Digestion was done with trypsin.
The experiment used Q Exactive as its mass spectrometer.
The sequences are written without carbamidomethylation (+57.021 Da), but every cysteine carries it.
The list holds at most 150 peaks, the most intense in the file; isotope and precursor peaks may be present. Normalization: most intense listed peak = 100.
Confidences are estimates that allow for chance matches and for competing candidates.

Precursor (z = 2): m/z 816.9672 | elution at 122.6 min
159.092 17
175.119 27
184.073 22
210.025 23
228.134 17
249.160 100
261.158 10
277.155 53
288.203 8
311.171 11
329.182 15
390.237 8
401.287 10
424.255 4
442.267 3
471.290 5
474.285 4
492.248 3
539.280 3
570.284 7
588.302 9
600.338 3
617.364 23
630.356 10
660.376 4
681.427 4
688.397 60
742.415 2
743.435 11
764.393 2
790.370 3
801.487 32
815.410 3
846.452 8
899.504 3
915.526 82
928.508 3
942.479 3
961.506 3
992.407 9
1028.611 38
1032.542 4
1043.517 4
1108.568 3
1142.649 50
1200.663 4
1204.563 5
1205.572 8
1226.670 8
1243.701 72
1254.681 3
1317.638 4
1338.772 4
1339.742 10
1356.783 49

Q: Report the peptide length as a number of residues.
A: It contains 14 residues.

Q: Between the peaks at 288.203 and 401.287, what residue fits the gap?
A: gap=113.084; residue=leucine or isoleucine (L/I); residue mass=113.084

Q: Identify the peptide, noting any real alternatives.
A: YILTNLNIASELLR - 0.99

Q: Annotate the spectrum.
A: 175.119 y1 +R, 288.203 y2 +L, 401.287 y3 +L, 617.364 y5 +SE, 688.397 y6 +A, 801.487 y7 +I, 915.526 y8 +N, 1028.611 y9 +L, 1142.649 y10 +N, 1243.701 y11 +T, 1356.783 y12 +L, 277.155 b2 +YI, 390.237 b3 +L, 600.338 y5-NH3, 1226.670 y11-NH3, 1338.772 y12-H2O, 588.302 b5-NH3, 928.508 b8-NH3, 249.160 a2, 228.134 internal NL, 311.171 internal LTN-H2O, 329.182 internal LTN, 442.267 internal ILTN

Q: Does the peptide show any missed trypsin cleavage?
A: There are none.

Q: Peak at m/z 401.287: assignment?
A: Peak m/z 401.287 -> y3: the last 3 residues (LLR), charge 1+.